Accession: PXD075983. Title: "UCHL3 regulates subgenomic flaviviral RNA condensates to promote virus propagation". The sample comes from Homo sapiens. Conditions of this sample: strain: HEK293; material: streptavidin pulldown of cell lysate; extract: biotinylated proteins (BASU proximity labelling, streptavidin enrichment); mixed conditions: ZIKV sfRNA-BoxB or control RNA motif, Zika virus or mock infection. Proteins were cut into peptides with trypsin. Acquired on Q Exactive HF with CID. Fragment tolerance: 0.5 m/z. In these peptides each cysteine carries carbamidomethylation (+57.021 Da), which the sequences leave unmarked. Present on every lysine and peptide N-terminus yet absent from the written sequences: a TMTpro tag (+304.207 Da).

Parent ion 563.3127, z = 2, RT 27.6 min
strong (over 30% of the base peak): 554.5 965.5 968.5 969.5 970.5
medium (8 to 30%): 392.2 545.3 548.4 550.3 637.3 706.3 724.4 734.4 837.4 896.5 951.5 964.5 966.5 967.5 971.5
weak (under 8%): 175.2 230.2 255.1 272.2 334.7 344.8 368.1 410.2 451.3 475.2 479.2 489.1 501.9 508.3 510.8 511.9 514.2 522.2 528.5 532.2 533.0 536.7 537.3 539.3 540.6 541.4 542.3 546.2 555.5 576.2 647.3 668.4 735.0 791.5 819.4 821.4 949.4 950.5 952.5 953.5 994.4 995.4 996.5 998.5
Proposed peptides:
* SSASSLNR - confident, 99%
Modified residues: only the fixed ones | Molecular formula: C39[13C]7H81N13[15N]2O17 | Precursor mass error: -0.2 ppm | Matched intensity: 31% | Protein's organism: Homo sapiens | Observed mass: 1124.611 Da
Peaks accounted for:
* 175.2 = y1
* 272.2 = y2-NH3
* 392.2 = b1
* 451.3 = a2
* 479.2 = b2
* 522.2 = a3
* 550.3 = b3
* 554.5 = precursor-H2O^2+
* 576.2 = y5
* 637.3 = b4
* 647.3 = y6
* 706.3 = b5-H2O
* 724.4 = b5
* 734.4 = y7
* 819.4 = b6-H2O
* 837.4 = b6
* 951.5 = b7
* 952.5 = b7 M+1